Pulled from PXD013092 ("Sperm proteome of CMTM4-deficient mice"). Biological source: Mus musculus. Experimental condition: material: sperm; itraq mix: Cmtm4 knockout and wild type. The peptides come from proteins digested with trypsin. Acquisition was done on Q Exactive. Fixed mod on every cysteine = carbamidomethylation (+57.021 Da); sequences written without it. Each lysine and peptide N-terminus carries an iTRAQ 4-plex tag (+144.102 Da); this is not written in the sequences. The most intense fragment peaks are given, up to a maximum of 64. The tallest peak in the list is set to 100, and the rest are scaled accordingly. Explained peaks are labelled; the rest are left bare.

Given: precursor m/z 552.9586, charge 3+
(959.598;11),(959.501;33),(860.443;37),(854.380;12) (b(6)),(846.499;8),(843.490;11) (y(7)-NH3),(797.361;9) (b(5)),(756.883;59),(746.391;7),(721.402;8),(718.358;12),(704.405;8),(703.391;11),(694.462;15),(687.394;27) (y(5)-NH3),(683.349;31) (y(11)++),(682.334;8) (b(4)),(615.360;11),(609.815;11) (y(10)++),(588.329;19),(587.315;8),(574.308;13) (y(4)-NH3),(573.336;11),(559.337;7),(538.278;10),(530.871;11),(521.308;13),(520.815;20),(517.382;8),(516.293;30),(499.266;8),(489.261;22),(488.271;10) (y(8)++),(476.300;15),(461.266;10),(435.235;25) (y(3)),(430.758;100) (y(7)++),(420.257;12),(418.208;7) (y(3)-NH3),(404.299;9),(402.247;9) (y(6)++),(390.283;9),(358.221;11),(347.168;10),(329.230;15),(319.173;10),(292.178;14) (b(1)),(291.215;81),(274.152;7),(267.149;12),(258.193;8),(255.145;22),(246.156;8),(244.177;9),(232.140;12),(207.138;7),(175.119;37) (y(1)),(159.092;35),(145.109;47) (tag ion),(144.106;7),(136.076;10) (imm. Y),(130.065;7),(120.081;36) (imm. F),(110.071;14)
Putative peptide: FFNEDGVIRPYR (prob. 99%)
Precursor mass error: -0.1 ppm | Explained intensity: 37% | Bond coverage: 7 of 11 | Protein's organism: Mus musculus | Order taken from the database: N3-E4, V7-R9, P10-Y11